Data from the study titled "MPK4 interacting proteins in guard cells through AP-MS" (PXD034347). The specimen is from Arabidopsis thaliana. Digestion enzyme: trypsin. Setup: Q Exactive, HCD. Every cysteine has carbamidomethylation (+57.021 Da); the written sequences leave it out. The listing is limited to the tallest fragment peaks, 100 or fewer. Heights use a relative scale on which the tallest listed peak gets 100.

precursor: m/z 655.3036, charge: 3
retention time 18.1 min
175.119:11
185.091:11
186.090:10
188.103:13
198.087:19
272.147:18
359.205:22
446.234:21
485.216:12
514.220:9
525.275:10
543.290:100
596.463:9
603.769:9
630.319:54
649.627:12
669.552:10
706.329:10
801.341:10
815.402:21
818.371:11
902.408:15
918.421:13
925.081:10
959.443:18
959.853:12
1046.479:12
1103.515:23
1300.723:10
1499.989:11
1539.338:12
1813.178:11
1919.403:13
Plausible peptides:
* QSLGH[+15.9949]GQHGSGSGQSPSPSR - 0.60
* QSLGHGQH[+15.9949]GSGSGQSPSPSR - 0.10
The site of the modification is ambiguous.
Explained peaks for the first candidate: 543.290 -> y5 | 630.319 -> y6 | 1103.515 -> y12 | 359.205 -> y3 | 815.402 -> y8 | 446.234 -> y4 | 198.087 -> b2-18 | 272.147 -> y5^2 | 959.443 -> y10 | 918.421 -> b9 | 188.103 -> a2 | 1046.479 -> y11 | 649.627 -> precursor-17^3 | 185.091 -> int SP | 175.119 -> y1 | 818.371 -> y17^2 | 706.329 -> b7-18 | 525.275 -> y5-18 | 186.090 -> int GQ | 603.769 -> b13^2